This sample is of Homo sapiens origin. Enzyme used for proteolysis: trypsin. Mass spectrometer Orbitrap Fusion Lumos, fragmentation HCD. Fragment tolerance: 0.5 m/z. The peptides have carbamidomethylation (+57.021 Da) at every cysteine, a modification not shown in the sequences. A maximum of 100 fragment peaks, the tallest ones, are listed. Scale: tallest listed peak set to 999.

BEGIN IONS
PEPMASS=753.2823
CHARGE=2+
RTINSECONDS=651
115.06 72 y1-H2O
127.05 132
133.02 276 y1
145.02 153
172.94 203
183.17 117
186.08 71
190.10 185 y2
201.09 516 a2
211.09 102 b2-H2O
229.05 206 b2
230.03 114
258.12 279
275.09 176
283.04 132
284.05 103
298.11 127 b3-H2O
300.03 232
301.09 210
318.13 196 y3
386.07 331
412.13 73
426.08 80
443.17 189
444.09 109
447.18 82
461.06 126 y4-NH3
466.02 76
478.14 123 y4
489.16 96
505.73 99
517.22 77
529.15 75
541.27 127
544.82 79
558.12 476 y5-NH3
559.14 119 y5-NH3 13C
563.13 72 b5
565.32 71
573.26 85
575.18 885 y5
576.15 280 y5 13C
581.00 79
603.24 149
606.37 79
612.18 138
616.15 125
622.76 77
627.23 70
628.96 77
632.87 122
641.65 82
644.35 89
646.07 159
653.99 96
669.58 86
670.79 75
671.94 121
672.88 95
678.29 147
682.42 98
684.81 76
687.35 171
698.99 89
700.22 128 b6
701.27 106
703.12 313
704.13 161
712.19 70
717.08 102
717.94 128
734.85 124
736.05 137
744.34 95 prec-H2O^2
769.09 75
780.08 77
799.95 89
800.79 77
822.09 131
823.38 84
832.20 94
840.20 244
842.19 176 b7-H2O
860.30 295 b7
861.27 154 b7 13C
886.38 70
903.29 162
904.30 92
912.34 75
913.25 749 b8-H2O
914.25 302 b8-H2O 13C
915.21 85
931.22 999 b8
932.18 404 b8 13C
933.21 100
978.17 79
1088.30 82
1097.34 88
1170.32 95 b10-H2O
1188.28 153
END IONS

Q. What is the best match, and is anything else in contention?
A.
#1 EVSSCHCAPCQGN, 99%